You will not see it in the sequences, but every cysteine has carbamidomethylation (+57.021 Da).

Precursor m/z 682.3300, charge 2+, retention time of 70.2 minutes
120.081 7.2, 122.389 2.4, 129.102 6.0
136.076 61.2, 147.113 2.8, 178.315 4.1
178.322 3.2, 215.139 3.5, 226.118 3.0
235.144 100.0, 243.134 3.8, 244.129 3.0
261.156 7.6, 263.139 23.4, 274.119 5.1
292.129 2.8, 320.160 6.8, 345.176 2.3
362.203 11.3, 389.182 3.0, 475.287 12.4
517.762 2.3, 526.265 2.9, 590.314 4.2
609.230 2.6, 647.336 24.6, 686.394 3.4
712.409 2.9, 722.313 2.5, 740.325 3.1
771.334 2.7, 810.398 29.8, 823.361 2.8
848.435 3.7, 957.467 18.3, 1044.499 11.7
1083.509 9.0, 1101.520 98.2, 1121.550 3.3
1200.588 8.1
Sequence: YVGSFYGDLTNK (0.99)
Modified residues: none
Monoisotopic mass: 1362.6456 Da
Precursor error: -0.1 ppm
Bond coverage: 11 of 11
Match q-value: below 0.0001
Observed mass: 1362.645 Da
Stretches of unproven order: none
Annotated peaks:
120.081	immonium F
129.102	y1-H2O
136.076	immonium Y
147.113	y1
215.139	internal LT
235.144	a2
244.129	y2-NH3
261.156	y2
263.139	b2
274.119	internal GSF-H2O
292.129	internal GSF
320.160	b3
345.176	y3-NH3
362.203	y3
389.182	b4-H2O
475.287	y4
590.314	y5
647.336	y6
810.398	y7
957.467	y8
1044.499	y9
1083.509	y10-H2O
1101.520	y10
1200.588	y11

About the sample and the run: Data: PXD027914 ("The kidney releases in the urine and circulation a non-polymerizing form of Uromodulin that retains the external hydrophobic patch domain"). The sample: organism: Homo sapiens; method: Orbitrap Fusion Lumos, trypsin digest, EThcD. Proteins were subjected to digestion with trypsin. Spectra were acquired by HCD fragmentation.